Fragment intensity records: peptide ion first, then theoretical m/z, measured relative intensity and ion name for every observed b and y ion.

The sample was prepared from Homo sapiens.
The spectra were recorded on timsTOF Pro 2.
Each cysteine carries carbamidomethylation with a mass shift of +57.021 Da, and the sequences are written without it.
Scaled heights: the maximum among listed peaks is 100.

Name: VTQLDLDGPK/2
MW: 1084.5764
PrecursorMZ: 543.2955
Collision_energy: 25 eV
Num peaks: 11
301.187 58 y3
329.182 100 b3
416.214 53 y4
442.266 50 b4
529.298 46 y5
644.325 69 y6
670.377 56 b6
757.409 79 y7
785.404 40 b7
885.468 91 y8
986.515 55 y9

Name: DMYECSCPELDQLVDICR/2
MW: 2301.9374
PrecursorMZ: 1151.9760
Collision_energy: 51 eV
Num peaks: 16
247.075 71 b2
335.150 100 y2
448.234 46 y3
539.181 58 b4
563.261 81 y4
662.329 60 y5
699.211 37 b5
775.413 75 y6
786.243 49 b6
903.472 35 y7
946.274 37 b7
1018.499 45 y8
1131.583 50 y9
1172.369 39 b9
1357.678 15 y11
1517.709 68 y12

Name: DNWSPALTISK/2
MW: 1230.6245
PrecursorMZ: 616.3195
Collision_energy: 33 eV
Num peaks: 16
230.077 8 b2
234.145 10 y2
347.229 7 y3
416.156 9 b3
448.277 19 y4
503.188 3 b4
561.361 22 y5
632.398 8 y6
671.278 5 b6
729.451 100 y7
784.362 13 b7
816.483 79 y8
885.410 7 b8
998.494 7 b9
1002.562 34 y9
1085.526 4 b10

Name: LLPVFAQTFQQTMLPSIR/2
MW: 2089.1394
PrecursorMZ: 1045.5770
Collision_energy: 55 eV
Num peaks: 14
324.228 89 b3
472.288 100 y4
570.365 67 b5
585.372 73 y5
641.402 46 b6
716.412 94 y6
769.461 51 b7
817.460 53 y7
945.519 58 y8
1073.577 31 y9
1220.646 29 y10
1321.693 87 y11
1449.752 13 y12
1520.789 14 y13

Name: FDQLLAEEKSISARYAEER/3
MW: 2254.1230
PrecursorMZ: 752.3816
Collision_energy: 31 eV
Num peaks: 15
304.162 34 y2
447.725 89 y7(2+)
491.241 97 y8(2+)
547.783 100 y9(2+)
581.293 83 b10(2+)
637.835 91 b11(2+)
688.366 31 b6
716.870 60 b13(2+)
894.443 56 y7
976.492 36 b17(2+)
981.475 57 y8
997.021 64 y17(2+)
1094.559 62 y9
1161.579 61 b10
1274.663 47 b11

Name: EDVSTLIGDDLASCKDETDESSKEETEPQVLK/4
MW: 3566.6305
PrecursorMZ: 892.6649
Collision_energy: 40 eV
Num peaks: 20
487.324 34 y4
532.225 86 b5
584.377 31 y5
600.827 56 y10(2+)
644.343 75 y11(2+)
645.309 78 b6
713.419 52 y6
758.393 70 b7
814.467 32 y7
943.509 26 y8
975.436 22 b18(2+)
982.453 45 y17(2+)
1045.468 36 b10
1046.500 55 y18(2+)
1072.552 25 y9
1170.031 36 y20(2+)
1248.550 35 b23(2+)
1319.605 58 y23(2+)
1377.119 100 y24(2+)
1405.630 4 y25(2+)

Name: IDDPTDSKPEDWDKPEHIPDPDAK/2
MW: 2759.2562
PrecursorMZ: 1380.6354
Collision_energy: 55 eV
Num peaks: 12
430.230 100 y4
542.246 34 b5
545.257 31 y5
642.309 88 y6
657.273 24 b6
744.305 34 b7
872.400 24 b8
892.452 3 y8
1098.495 29 b10
1118.548 67 y10
1213.522 19 b11
1246.643 19 y11

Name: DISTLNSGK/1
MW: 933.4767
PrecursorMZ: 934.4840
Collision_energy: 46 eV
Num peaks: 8
405.209 100 y4
417.198 29 b4
518.293 64 y5
619.341 69 y6
644.325 35 b6
706.373 65 y7
731.357 39 b7
819.457 91 y8

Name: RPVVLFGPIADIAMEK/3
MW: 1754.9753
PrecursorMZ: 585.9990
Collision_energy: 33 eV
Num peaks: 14
276.155 46 y2
407.196 48 y3
452.298 100 b4
478.233 61 y4
565.382 91 b5
591.317 39 y5
706.344 71 y6
712.450 44 b6
769.472 69 b7
777.381 100 y7
890.465 63 y8
979.609 18 b9
1044.539 29 y10
1165.673 58 b11

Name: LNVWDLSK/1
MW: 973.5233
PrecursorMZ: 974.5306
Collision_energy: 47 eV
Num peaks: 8
347.229 100 y3
462.256 73 y4
628.309 61 b5
648.335 65 y5
741.393 89 b6
747.404 92 y6
828.425 56 b7
861.446 22 y7

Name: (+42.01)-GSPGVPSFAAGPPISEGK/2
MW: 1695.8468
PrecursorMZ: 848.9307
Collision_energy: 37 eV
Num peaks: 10
341.146 11 b4
420.209 23 y4
537.267 100 b6
624.299 37 b7
842.404 22 b9
1073.563 35 y11
1160.595 17 y12
1164.568 7 b13
1277.652 15 b14
1356.716 10 y14

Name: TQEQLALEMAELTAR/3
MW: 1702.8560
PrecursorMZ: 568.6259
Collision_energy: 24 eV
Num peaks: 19
246.156 47 y2
347.204 43 y3
396.208 65 y7(2+)
460.288 57 y4
460.729 66 y8(2+)
487.215 33 b4
589.330 29 y5
600.299 32 b5
609.332 26 y11(2+)
660.367 97 y6
671.336 100 b6
784.420 63 b7
791.408 43 y7
913.463 99 b8
920.451 30 y8
1033.535 60 y9
1044.503 29 b9
1115.540 34 b10
1244.583 25 b11